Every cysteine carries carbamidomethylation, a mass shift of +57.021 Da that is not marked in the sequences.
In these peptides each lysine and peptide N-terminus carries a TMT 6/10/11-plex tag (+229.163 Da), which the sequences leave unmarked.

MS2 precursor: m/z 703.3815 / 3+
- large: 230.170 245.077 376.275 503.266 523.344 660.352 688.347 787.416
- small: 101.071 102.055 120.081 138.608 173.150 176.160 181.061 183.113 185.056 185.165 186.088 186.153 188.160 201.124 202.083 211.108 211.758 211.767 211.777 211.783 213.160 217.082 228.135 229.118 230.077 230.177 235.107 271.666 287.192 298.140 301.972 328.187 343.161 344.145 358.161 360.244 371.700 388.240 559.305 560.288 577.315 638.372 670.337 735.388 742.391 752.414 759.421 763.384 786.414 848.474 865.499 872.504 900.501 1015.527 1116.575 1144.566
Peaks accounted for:
y1 +K 376.28
y2 +F 523.34
y3 +D 638.37
y4 +N 752.41
y5 +I 865.50
b1 +G 287.19
b2 +T 388.24
b3 +D 503.27
b4 +G 560.29
b5 +Q 688.35
b6 +V 787.42
b7 +I 900.50
b8 +D 1015.53
b9 +E 1144.57
y4-NH3 735.39
y5-NH3 848.47
b5-H2O 670.34
a2 360.24
a5 660.35
a6 759.42
a7 872.50
a9 1116.58
int. VI-CO 185.17
int. GQ 186.09
int. ID-CO 201.12
int. ND-CO 202.08
int. VI 213.16
int. TD 217.08
int. QV 228.14
int. ID 229.12
int. ND 230.08
int. DE 245.08
int. VID 328.19
int. IND 343.16
int. DEV 344.15
int. IDE 358.16
Q immonium 101.07
E immonium 102.06
F immonium 120.08
whole tag 230.17
Top hit: GTDGQVIDEVINDFK
Reliability: 0.99
Competing matches: -
Elemental formula: C87[13C]8H152N20[15N]2O31; Monoisotopic mass: 2107.1203 Da; Explained intensity: 86%; Backbone bonds with an ion: 14 of 14; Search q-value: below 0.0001; Order not shown by the fragments: none

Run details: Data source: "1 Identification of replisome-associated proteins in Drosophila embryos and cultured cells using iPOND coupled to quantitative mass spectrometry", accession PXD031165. Species: Drosophila melanogaster. Recorded for this sample: material: whole embryos; time: 3-5 h after egg laying (post-MZT); extract: iPOND streptavidin pull-down of EdU-labelled nascent chromatin; multiplexed conditions: EdU pulse and thymidine chase replicates. Digestion was done with trypsin. The method of fragmentation was HCD.